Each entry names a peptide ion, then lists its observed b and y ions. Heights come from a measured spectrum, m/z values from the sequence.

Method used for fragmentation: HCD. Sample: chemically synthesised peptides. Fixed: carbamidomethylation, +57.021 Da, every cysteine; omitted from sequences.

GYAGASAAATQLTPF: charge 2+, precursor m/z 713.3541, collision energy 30
166.0863 : 7 = y1 / 221.0921 : 4 = b2 / 263.1390 : 100 = y2 / 292.1292 : 1 = b3 / 349.1506 : 1 = b4 / 364.1867 : 6 = y3 / 420.1878 : 1 = b5 / 578.2569 : 2 = b7 /
649.2940 : 2 = b8 / 720.3311 : 2 = b9 / 821.3788 : 2 = b10 / 949.4374 : 2 = b11

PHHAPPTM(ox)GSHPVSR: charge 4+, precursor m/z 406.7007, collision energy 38
175.1190 : 13 = y1 / 181.1133 : 8 = y3(2+) / 186.5926 : 7 = b3(2+) / 222.1111 : 6 = b4(2+) / 229.6397 : 19 = y4(2+) / 235.1190 : 66 = b2 / 247.1330 : 4 = y7(3+) / 262.1510 : 19 = y2 /
270.6375 : 11 = b5(2+) / 298.1692 : 9 = y5(2+) / 319.1639 : 2 = b6(2+) / 341.6852 : 2 = y6(2+) / 361.2194 : 21 = y3 / 362.1783 : 1 = y10(3+) / 370.1959 : 6 = y7(2+) / 372.1779 : 32 = b3 /
394.5292 : 1 = y11(3+) / 443.2150 : 22 = b4 / 443.7136 : 6 = y8(2+) / 458.2722 : 100 = y4 / 494.2375 : 6 = y9(2+) / 540.2678 : 4 = b5 / 542.7639 : 5 = y10(2+) / 591.2902 : 3 = y11(2+) /
595.3311 : 15 = y5 / 682.3631 : 6 = y6 / 739.3846 : 23 = y7 / 886.4200 : 3 = y8 / 987.4677 : 2 = y9

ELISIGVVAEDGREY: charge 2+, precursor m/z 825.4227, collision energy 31
182.0812 : 1 = y1 / 243.1339 : 72 = b2 / 311.1237 : 1 = y2 / 356.2180 : 17 = b3 / 443.2500 : 18 = b4 / 467.2249 : 2 = y3 / 469.7143 : 1 = y8(2+) / 524.2463 : 36 = y4 /
556.3341 : 1 = b5 / 604.3013 : 1 = y11(2+) / 613.3555 : 3 = b6 / 639.2733 : 15 = y5 / 704.3594 : 1 = y13(2+) / 712.4240 : 2 = b7 / 768.3159 : 15 = y6 / 811.4924 : 1 = b8 /
839.3530 : 41 = y7 / 938.4214 : 50 = y8 / 1037.4899 : 16 = y9 / 1094.5112 : 100 = y10 / 1207.5953 : 17 = y11 / 1294.6273 : 41 = y12 / 1339.7216 : 1 = b13 / 1407.7114 : 7 = y13

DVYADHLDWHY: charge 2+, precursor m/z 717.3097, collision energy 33
182.0812 : 15 = y1 / 215.1026 : 68 = b2 / 319.1401 : 100 = y2 / 378.1660 : 39 = b3 / 435.6983 : 28 = y6(2+) / 449.2031 : 9 = b4 / 493.2118 : 20 = y7(2+) / 505.2194 : 67 = y3 /
528.7303 : 46 = y8(2+) / 564.2300 : 4 = b5 / 610.2620 : 100 = y9(2+) / 620.2463 : 45 = y4 / 626.7727 : 17 = b10(2+) / 659.7962 : 12 = y10(2+) / 701.2889 : 37 = b6 / 733.3304 : 34 = y5 /
814.3730 : 25 = b7 / 870.3893 : 48 = y6 / 929.4000 : 92 = b8 / 985.4163 : 36 = y7 / 1056.4534 : 52 = y8 / 1115.4792 : 29 = b9 / 1219.5167 : 26 = y9

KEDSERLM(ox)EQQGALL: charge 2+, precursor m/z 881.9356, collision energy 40
132.1019 : 22 = y1 / 245.1860 : 100 = y2 / 258.1448 : 29 = b2 / 373.1718 : 66 = b3 / 429.7194 : 9 = b7(2+) / 503.2371 : 20 = b8(2+) / 567.7584 : 34 = b9(2+) / 589.2464 : 10 = b5 /
631.7877 : 51 = b10(2+) / 695.8170 : 29 = b11(2+) / 724.3278 : 31 = b12(2+) / 745.3475 : 61 = b6 / 759.8463 : 16 = b13(2+) / 858.4316 : 27 = b7 / 1005.4670 : 41 = b8 / 1134.5095 : 33 = b9 /
1262.5681 : 19 = b10

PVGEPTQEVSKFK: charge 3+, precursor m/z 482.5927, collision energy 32
147.1128 : 14 = y1 / 197.1284 : 26 = b2 / 254.1499 : 10 = b3 / 255.1577 : 3 = y4(2+) / 294.1812 : 29 = y2 / 304.6920 : 5 = y5(2+) / 369.2133 : 1 = y6(2+) / 383.1925 : 100 = b4 /
422.2762 : 11 = y3 / 433.2425 : 2 = y7(2+) / 480.2453 : 11 = b5 / 483.7664 : 4 = y8(2+) / 509.3082 : 55 = y4 / 532.2928 : 65 = y9(2+) / 581.2930 : 14 = b6 / 596.8140 : 1 = y10(2+) /
608.3766 : 45 = y5 / 625.3248 : 13 = y11(2+) / 674.8590 : 7 = y12(2+) / 709.3515 : 12 = b7 / 737.4192 : 51 = y6 / 838.3941 : 8 = b8 / 865.4778 : 20 = y7 / 937.4625 : 1 = b9 /
966.5255 : 10 = y8 / 1063.5782 : 14 = y9

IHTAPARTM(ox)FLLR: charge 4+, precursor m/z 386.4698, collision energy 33
175.1190 : 77 = y1 / 251.1503 : 69 = b2 / 283.4961 : 2 = b8(3+) / 288.2030 : 100 = y2 / 352.1979 : 19 = b3 / 374.2147 : 11 = y9(3+) / 374.2166 : 11 = b7(2+) / 401.2871 : 31 = y3 /
423.2350 : 12 = b4 / 424.7405 : 15 = b8(2+) / 498.2582 : 9 = b9(2+) / 512.2921 : 20 = y8(2+) / 548.3555 : 13 = y4 / 560.8184 : 9 = y9(2+) / 596.3370 : 2 = y10(2+)

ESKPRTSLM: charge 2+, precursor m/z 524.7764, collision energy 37
150.0583 : 29 = y1 / 217.0819 : 9 = b2 / 263.1424 : 4 = y2 / 416.7391 : 4 = y7(2+) / 442.2296 : 9 = b4 / 450.2509 : 3 = b8(2+) / 607.3232 : 5 = y5 / 704.3760 : 100 = y6 /
832.4709 : 7 = y7 / 899.4945 : 4 = b8 / 919.5030 : 8 = y8

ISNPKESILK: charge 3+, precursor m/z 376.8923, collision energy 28
147.1128 : 30 = y1 / 201.1234 : 10 = b2 / 260.1969 : 14 = y2 / 359.2289 : 4 = y6(2+) / 373.2809 : 2 = y3 / 407.7553 : 100 = y7(2+) / 460.3130 : 8 = y4 / 464.7767 : 15 = y8(2+) /
508.2928 : 96 = y9(2+) / 589.3555 : 23 = y5 / 717.4505 : 13 = y6 / 756.3887 : 10 = b7 / 814.5033 : 70 = y7 / 869.4727 : 4 = b8